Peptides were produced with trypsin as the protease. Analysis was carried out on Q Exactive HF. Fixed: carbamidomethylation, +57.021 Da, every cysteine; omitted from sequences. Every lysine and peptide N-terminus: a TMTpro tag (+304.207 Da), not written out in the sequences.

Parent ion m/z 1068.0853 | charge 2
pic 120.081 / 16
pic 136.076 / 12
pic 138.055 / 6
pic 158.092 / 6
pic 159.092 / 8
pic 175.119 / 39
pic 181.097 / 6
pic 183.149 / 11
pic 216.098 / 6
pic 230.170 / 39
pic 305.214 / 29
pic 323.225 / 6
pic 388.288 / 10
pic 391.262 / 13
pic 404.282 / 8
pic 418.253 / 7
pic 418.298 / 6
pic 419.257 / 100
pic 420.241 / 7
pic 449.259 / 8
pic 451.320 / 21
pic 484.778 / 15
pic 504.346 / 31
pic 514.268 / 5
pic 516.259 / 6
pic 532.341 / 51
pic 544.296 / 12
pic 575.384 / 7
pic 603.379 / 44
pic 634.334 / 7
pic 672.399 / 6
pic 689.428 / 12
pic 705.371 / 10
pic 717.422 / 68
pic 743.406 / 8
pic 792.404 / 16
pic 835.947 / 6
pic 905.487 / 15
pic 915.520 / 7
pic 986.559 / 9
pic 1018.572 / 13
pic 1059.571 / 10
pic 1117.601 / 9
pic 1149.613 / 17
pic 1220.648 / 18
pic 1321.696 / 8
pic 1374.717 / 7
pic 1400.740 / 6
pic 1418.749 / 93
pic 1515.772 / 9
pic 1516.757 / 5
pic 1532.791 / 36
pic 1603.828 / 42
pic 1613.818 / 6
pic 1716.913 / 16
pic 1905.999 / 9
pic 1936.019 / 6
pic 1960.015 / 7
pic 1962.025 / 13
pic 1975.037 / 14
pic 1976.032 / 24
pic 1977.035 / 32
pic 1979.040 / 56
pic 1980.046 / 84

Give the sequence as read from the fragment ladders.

The uncharged mass of the precursor at m/z 1068.0853 (2+) is 2134.156 Da.

y series (read from the C-terminus; start 19.018, water plus a proton):
y1 175.119: +156.101 = R
y(n) 634.334: +459.215 = unidentified residues
y(n) 705.371: +71.037 = A
y(n) 792.404: +87.033 = S
y(n) 905.487: +113.083 = L/I
y(n) 1018.572: +113.085 = L/I
y(n) 1149.613: +131.041 = M
y(n) 1220.648: +71.035 = A
y(n) 1321.696: +101.048 = T
y(n) 1418.749: +97.053 = P
y(n) 1532.791: +114.042 = N
y(n) 1603.828: +71.037 = A
From the final y ion to the whole peptide (MH+): 531.34 = a mass that would fit A + R, or L/I + N, or Q + V, after taking off the terminal +304.21

The b ions, taken from the N-terminus, build up from a proton (1.007):
b1 419.257: +418.250 = N with the terminal +304.21
b2 532.341: +113.084 = L/I
b3 603.379: +71.038 = A
b4 717.422: +114.043 = N
b6 915.520: +198.098 = a mass that would fit P + T
b7 986.559: +71.039 = A
b8 1117.601: +131.042 = M
b(n) 1716.913: +599.312 = unidentified residues
Step from the final b ion to the whole peptide (MH+ - H2O): 400.24 = unidentified residues

Joining the ladders at b 1716.913 and y 634.334: 215.08 = a mass that would fit N + T, or Q + S
Joining the ladders at b 1716.913 and y 175.119: 244.14 = a mass that would fit F + P, or L/I + M

Combined: NLANPTAMLLSA[215.08][244.14]R. These steps give only the mass of each gap. I and L are not distinguished.

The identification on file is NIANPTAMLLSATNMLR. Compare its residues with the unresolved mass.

215.08: TN, 215.091 by calculation
244.14: ML, 244.125 by calculation
The whole peptide comes to 2134.156 Da, against 2134.156 measured.

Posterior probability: 99%
Peak labels: 158.092 -> y1-NH3; 175.119 -> y1; 216.098 -> internal TN; 305.214 -> cleaved tag; 391.262 -> a1; 419.257 -> b1; 504.346 -> a2; 514.268 -> internal PTAML; 516.259 -> y4-NH3; 532.341 -> b2; 575.384 -> a3; 603.379 -> b3; 634.334 -> y5; 689.428 -> a4; 705.371 -> y6; 717.422 -> b4; 792.404 -> y7; 905.487 -> y8; 915.520 -> b6; 986.559 -> b7; 1018.572 -> y9; 1059.571 -> precursor-NH3++; 1117.601 -> b8; 1149.613 -> y10; 1220.648 -> y11; 1321.696 -> y12; 1400.740 -> y13-H2O; 1418.749 -> y13; 1515.772 -> y14-NH3; 1532.791 -> y14; 1603.828 -> y15; 1716.913 -> b14